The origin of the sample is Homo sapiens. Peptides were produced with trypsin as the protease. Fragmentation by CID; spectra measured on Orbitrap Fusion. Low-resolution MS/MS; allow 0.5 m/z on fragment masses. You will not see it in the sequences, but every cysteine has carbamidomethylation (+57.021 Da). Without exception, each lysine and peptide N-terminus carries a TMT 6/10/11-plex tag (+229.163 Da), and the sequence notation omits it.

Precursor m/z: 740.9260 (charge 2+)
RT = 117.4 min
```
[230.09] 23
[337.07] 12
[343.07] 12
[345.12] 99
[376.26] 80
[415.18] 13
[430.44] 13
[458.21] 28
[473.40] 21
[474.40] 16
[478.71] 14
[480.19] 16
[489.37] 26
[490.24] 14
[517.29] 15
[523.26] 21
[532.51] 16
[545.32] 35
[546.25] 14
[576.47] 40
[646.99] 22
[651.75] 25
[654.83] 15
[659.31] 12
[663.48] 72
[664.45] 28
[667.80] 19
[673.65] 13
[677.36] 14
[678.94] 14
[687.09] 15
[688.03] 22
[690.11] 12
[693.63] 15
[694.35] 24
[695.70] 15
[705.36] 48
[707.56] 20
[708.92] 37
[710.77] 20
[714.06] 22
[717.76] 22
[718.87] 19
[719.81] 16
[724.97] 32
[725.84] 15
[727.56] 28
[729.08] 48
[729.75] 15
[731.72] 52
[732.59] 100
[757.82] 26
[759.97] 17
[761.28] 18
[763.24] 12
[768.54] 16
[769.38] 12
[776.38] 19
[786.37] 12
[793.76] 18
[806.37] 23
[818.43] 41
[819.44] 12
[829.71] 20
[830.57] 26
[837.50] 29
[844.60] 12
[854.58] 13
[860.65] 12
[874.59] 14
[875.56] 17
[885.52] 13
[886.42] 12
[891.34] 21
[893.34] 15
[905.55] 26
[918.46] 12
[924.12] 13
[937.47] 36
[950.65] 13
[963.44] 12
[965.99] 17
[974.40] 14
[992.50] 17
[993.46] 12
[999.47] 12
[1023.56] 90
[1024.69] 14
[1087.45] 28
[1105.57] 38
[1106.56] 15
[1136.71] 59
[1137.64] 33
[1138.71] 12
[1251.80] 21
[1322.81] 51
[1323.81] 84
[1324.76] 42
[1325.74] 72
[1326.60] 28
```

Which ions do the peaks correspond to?
376.26: y1 +K
489.37: y2 +L
576.47: y3 +S
663.48: y4 +S
776.38: y5 +L
1023.56: y7 +SC
1136.71: y8 +I
345.12: b1 +D
458.21: b2 +I
545.32: b3 +S
705.36: b4 +C
818.43: b5 +L
905.55: b6 +S
992.50: b7 +S
1105.57: b8 +L
974.40: b7-H2O
517.29: a3
731.72: parent-H2O++
546.25: b3 M+1
664.45: y4 M+1
819.44: b5 M+1
993.46: b7 M+1
1024.69: y7 M+1
1106.56: b8 M+1
1137.64: y8 M+1

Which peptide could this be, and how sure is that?
DISCLSSLK 99%

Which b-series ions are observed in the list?
b1, b2, b3, b4, b5, b6, b7 and b8.

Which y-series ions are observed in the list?
y1, y2, y3, y4, y5, y7 and y8.